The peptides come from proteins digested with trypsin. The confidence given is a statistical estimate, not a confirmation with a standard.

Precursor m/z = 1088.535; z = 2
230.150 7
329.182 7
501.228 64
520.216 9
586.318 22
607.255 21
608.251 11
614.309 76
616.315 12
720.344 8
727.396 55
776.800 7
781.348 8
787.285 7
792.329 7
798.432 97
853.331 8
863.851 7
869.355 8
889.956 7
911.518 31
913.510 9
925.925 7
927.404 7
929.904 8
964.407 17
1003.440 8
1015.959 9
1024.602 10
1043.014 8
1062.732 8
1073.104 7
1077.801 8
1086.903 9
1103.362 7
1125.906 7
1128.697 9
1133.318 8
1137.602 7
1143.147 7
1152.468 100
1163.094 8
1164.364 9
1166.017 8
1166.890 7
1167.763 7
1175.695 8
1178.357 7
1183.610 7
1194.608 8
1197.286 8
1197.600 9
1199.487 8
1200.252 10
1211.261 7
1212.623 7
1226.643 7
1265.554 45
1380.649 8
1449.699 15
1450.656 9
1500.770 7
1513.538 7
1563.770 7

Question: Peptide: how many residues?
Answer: Its length is 19 residues.

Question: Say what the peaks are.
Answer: y(10) = 1152.47 | b(7) = 798.43 | b(5) = 614.31 | b(4) = 501.23 | b(6) = 727.40 | y(11) = 1265.55 | b(8) = 911.52 | a(5) = 586.32 | y(5) = 607.26 | y(8) = 964.41 | b(9) = 1024.60 | y(6) = 720.34 | a(2) = 230.15

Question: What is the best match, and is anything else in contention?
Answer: (cam)-SLQDIIAILGMDELSEEDK
Match probability: 90%

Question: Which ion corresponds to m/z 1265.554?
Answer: The peak at m/z 1265.554 is the ion y(11), which here means the last 11 residues (LGMDELSEEDK), charge 1+.

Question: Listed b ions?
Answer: b4, b5, b6, b7, b8 and b9.